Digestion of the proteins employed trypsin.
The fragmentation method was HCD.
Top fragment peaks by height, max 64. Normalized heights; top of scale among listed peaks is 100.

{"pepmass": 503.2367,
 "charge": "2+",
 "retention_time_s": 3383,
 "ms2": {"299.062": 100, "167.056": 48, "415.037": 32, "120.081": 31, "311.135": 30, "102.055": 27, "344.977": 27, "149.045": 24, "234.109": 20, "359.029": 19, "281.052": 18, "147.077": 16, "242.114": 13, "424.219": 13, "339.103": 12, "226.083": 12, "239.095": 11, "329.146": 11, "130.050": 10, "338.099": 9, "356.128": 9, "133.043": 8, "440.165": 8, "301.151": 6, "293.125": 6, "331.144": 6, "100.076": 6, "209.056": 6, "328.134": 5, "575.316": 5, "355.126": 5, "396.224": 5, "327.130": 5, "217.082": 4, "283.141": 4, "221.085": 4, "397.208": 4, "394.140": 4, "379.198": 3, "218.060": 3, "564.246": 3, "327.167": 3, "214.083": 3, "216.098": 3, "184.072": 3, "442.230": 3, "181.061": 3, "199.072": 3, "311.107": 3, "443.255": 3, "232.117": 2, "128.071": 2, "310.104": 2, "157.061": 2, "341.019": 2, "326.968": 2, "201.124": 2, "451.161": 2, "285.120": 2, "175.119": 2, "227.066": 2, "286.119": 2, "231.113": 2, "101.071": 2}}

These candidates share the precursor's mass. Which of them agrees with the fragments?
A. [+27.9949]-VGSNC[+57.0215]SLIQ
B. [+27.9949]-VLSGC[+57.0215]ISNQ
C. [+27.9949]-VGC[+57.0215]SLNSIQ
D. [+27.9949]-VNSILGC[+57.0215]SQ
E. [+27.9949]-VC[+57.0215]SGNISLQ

D, [+27.9949]-VNSILGC[+57.0215]SQ.

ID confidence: 85%
Ions assigned: a1+ at 100.076, imm(Q) at 101.071, b1+ at 128.071, y1-NH3+ at 130.050, imm(C(cam)) at 133.043, y1+ at 147.077, y2-H2O+ at 216.098, y2-NH3+ at 217.082, y2+ at 234.109, b2+ at 242.114, a3+ at 301.151, b3-H2O+ at 311.135, b3+ at 329.146, LGC[+57.0215] internal at 331.144, y3+ at 394.140, b4-H2O+ at 424.219, b4+ at 442.230, y4+ at 451.161, y5+ at 564.246